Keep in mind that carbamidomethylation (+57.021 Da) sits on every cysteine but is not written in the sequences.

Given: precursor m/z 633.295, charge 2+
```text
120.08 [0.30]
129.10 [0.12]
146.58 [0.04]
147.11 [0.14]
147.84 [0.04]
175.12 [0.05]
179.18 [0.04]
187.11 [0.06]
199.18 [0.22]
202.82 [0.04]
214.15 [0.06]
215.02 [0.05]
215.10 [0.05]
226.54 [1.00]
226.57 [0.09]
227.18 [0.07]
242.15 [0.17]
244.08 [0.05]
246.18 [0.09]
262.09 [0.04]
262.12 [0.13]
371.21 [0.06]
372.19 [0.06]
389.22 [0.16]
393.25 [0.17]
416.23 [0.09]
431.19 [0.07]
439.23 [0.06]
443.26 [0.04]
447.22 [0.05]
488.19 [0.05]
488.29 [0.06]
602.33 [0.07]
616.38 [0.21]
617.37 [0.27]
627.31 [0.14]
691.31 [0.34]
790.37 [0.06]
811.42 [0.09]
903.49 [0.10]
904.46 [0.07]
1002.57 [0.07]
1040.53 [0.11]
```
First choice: VDFNVPM[Oxidation]QDGK, almost certain
Modifications: oxidation on M7 | Monoisotopic mass: 1264.5758 Da | Share of listed intensity explained: 23% | Backbone bonds with an ion: 4 of 10 | Measured neutral mass: 1264.575 Da | Residues whose order the peaks leave open: V1-D2, F3-V5, P6-M7, Q8-G10
Peak labels:
```text
120.08 [0.30] "immonium F"
129.10 [0.12] "y1-H2O+"
146.58 [0.04] "unknown"
147.11 [0.14] "y1+"
147.84 [0.04] "unknown"
175.12 [0.05] "unknown"
179.18 [0.04] "unknown"
187.11 [0.06] "a2+"
199.18 [0.22] "unknown"
202.82 [0.04] "unknown"
214.15 [0.06] "unknown"
215.02 [0.05] "unknown"
215.10 [0.05] "b2+"
226.54 [1.00] "unknown"
226.57 [0.09] "unknown"
227.18 [0.07] "unknown"
242.15 [0.17] "unknown"
244.08 [0.05] "unknown"
246.18 [0.09] "unknown"
262.09 [0.04] "unknown"
262.12 [0.13] "unknown"
371.21 [0.06] "unknown"
372.19 [0.06] "unknown"
389.22 [0.16] "unknown"
393.25 [0.17] "unknown"
416.23 [0.09] "unknown"
431.19 [0.07] "unknown"
439.23 [0.06] "unknown"
443.26 [0.04] "unknown"
447.22 [0.05] "y4+"
488.19 [0.05] "unknown"
488.29 [0.06] "unknown"
602.33 [0.07] "unknown"
616.38 [0.21] "unknown"
617.37 [0.27] "unknown"
627.31 [0.14] "y6-CH4SO+"
691.31 [0.34] "y6+"
790.37 [0.06] "unknown"
811.42 [0.09] "unknown"
903.49 [0.10] "unknown"
904.46 [0.07] "unknown"
1002.57 [0.07] "unknown"
1040.53 [0.11] "unknown"
```

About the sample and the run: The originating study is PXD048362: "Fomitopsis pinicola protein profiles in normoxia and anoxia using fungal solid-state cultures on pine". Species of origin: Fomitopsis pinicola. enzyme=trypsin. Source instrument: Orbitrap Exploris 480.